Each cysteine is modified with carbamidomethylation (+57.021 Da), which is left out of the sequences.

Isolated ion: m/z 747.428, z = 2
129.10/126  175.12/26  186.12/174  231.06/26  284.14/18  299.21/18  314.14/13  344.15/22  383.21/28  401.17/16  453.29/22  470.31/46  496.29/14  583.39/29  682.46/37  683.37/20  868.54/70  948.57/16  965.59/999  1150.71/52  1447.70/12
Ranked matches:
* DDIGKPWVLPVVR [confident, 99%]
Modified residues: none | Formula: C70H112N18O18 | Monoisotopic mass: 1492.8402 Da | Bond coverage: 9 of 12 | Source protein: Aspartate aminotransferase (LOC113492937, A0A7E5VE02) | Residues: 41-53 | Neutral mass: 1492.841 Da | Residues the ladder does not order: P10-V12
Peak assignments:
y8 965.59
internal-GK 186.12
y7 868.54
y10 1150.71
y4 470.31
y6 682.46
y5 583.39
internal-PWV 383.21
b2 231.06
y1 175.12
y4-NH3 453.29
b3 344.15
internal-PW 284.14
internal-IGK 299.21
b4 401.17
y8-NH3 948.57
internal-PWVL 496.29

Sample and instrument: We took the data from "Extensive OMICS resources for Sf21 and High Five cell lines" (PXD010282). The study's record names Spodoptera frugiperda and Trichoplusia ni. The sample: strain: High Five; material: cells; extract: tryptic peptides, high pH reversed-phase prefractionated; method: MaxQuant Andromeda peak list, HCD FTMS. Digested with trypsin. Fragment m/z values are singly charged equivalents where a charge could be assigned, and as recorded otherwise.